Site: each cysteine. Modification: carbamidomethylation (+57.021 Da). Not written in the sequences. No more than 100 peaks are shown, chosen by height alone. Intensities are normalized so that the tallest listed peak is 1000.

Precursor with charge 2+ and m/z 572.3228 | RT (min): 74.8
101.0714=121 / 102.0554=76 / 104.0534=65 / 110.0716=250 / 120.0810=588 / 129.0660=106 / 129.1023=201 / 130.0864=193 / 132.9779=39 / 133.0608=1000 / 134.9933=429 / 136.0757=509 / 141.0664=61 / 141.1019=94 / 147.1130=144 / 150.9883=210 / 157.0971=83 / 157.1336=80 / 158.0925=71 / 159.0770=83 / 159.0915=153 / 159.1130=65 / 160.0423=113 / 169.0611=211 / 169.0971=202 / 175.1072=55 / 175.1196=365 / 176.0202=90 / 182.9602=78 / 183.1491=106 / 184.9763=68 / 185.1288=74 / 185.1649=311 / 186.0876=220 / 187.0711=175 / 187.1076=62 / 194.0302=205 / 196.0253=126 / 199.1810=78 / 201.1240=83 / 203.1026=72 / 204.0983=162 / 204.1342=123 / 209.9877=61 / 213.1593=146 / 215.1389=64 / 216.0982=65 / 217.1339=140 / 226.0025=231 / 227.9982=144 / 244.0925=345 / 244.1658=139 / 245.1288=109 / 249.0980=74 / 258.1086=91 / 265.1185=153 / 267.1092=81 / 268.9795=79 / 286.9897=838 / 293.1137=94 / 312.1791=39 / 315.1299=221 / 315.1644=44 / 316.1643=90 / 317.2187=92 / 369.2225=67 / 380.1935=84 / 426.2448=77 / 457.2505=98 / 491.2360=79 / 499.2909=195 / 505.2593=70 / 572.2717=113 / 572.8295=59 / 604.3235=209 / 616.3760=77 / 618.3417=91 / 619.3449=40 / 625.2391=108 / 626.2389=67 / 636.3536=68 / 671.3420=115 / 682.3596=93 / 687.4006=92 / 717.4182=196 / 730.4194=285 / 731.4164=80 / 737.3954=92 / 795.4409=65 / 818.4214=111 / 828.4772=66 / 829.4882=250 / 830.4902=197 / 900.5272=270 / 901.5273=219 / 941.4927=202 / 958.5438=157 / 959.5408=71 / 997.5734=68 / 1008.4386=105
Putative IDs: {"GQSALQEILGK": 0.90}
PTMs: none
Chemical formula: C49H86N14O17
Monoisotopic mass: 1142.6295 Da
Error: +1.3 ppm
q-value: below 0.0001
Source protein: Ras GTPase-activating-like protein IQGAP3 (IQGAP3, Q86VI3)
Peak annotations: 101.0714 is imm(Q), 102.0554 is imm(E), 129.1023 is y1-H2O+, 130.0864 is y1-NH3+, 147.1130 is y1+, 158.0925 is a2+, 169.0611 is b2-NH3+, 186.0876 is b2+, 187.1076 is y2-NH3+, 204.1342 is y2+, 317.2187 is y3+, 687.4006 is y6+

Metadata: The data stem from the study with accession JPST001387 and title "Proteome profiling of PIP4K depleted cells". The sample material stems from Homo sapiens. Recorded for this sample: strain: U2OS; material: cells. Proteolytic enzyme: trypsin. Instrument: Q Exactive.